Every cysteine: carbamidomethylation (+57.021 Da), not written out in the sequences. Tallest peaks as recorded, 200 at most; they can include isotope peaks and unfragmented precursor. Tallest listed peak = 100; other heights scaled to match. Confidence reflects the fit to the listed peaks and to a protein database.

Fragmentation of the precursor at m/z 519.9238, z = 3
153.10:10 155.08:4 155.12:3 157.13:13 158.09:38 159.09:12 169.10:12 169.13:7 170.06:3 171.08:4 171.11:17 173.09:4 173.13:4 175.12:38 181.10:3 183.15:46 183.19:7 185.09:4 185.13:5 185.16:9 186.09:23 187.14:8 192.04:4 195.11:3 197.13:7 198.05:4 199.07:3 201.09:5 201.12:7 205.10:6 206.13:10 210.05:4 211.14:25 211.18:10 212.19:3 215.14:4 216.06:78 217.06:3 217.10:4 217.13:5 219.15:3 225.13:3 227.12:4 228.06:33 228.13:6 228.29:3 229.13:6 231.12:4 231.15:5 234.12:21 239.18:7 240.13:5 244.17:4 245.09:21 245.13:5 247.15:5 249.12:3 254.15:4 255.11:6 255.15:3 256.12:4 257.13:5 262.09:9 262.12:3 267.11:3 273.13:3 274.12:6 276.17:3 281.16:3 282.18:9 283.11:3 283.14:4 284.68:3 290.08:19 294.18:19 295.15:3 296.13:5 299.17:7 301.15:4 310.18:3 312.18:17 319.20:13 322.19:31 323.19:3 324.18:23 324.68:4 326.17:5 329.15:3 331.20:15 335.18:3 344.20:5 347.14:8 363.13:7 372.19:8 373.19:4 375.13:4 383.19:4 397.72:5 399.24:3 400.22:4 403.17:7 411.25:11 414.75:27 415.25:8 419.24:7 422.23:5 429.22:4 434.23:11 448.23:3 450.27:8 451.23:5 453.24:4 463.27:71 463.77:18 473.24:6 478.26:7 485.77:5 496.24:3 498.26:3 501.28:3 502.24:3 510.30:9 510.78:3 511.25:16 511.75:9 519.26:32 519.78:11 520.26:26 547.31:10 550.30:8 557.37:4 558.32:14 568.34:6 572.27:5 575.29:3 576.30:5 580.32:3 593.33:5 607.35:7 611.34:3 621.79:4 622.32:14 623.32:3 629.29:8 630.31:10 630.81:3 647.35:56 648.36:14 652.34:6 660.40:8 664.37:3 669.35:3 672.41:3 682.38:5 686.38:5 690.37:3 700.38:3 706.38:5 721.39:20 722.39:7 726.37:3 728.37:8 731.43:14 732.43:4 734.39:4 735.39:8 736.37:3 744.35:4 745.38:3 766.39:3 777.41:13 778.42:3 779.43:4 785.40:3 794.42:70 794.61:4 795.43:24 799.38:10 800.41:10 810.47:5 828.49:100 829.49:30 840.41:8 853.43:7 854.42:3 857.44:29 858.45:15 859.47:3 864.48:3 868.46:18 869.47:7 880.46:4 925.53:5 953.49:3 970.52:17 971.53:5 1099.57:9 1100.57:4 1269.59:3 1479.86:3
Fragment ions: y1 +R 175.12, y2 +H 312.18, y3 +V 411.25, y3²⁺ 206.13, y4 +F 558.32, y5 +Q 686.38, y7 +GN 857.44, y7²⁺ 429.22, y8 +L 970.52, y8²⁺ 485.77, y9 +E 1099.57, y10²⁺ +C 630.31, b2 +NA 186.09, b3 +I 299.17, y2-NH3 295.15, y5-NH3 669.35, y5-NH3²⁺ 335.18, y7-NH3 840.41, y8-NH3 953.49, y10-NH3²⁺ 621.79, b3-H2O 281.16, a2 158.09, y10²⁺ iso1 630.81, y8 iso1 971.53, y9 iso1 1100.57
Call: NAICELGNQFVHR
Posterior probability: 0.99
Modified residues: only the fixed ones
Formula: C66H104N22O20S
Bond coverage: 10 of 12
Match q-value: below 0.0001
Neutral mass: 1556.750 Da
Residues the ladder does not order: N1-A2, G7-N8
Likely co-fragmented peptide: LPPALLDTAK (2+), giving b2 211.14, y3 319.20, y4 434.23, y6 660.40, y8 828.49

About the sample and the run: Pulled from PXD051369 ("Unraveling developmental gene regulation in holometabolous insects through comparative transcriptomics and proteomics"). Species sampled: Bombyx mori. Sample conditions: material: whole animal; time: pupa, day 3 post-pupation; stage: pupa. Proteolysis was carried out with trypsin. Instrument: Orbitrap Exploris 480; fragmentation: HCD.